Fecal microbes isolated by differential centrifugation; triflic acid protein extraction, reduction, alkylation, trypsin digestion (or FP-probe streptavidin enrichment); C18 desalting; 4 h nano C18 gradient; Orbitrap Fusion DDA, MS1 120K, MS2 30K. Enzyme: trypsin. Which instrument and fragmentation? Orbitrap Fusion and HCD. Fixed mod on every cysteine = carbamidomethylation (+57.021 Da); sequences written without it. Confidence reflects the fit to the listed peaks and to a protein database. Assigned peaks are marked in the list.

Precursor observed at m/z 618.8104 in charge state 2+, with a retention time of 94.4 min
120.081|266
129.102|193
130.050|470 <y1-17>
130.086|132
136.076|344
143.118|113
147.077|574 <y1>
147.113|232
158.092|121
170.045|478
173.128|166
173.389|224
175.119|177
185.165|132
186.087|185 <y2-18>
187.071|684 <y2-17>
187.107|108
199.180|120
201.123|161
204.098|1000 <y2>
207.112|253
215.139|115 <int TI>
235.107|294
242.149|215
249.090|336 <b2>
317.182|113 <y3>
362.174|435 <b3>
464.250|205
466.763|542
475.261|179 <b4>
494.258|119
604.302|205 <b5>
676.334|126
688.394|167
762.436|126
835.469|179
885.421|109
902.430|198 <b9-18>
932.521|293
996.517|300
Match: TM[+15.9949]LLETGGTIGQ
Match confidence: tentative, 50%
Could also be: TM[+15.9949]LLETGGTLGQ (tentative, 50%)
Leucine and isoleucine cannot be told apart here.
Measured neutral mass: 1235.606 Da